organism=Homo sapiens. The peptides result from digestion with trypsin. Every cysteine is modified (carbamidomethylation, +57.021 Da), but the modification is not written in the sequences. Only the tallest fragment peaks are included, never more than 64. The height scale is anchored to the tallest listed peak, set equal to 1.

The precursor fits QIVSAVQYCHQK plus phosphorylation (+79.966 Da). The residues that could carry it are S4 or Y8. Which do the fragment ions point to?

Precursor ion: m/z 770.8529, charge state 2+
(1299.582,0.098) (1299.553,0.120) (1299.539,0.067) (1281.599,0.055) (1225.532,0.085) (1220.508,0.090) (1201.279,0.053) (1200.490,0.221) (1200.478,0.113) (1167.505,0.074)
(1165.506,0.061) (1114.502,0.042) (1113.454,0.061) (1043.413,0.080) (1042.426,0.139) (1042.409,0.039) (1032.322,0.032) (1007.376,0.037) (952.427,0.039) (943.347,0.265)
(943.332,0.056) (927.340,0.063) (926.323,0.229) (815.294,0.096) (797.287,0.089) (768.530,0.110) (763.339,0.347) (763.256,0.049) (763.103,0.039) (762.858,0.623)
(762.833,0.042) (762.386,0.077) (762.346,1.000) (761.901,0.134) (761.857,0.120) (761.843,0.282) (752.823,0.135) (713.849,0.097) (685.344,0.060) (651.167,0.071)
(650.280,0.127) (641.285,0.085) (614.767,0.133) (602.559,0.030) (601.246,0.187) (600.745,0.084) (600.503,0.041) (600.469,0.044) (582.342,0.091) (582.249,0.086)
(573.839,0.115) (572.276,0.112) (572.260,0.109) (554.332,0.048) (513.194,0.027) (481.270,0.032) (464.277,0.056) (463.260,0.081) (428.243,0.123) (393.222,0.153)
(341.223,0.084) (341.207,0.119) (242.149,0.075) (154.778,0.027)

The observation of b4 at 428.243, y6 at 943.347 and y7 at 1042.426 is consistent with Y8 and inconsistent with S4. Site assignment: Y8 (QIVSAVQY[+79.9663]CHQK).

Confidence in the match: confident, 99%
Ions assigned: 242.149 [b2], 341.223 [b3], 428.243 [b4], 481.270 [b5-H2O], 513.194 [y7-NH3 2+], 572.260 [y4], 600.745 [y9 2+], 641.285 [y10-H2O 2+], 650.280 [y10 2+], 761.843 [prec-H2O 2+], 762.346 [prec-NH3 2+], 815.294 [y5], 926.323 [y6-NH3], 943.347 [y6], 952.427 [b8-NH3], 1042.426 [y7], 1113.454 [y8], 1200.490 [y9], 1299.553 [y10]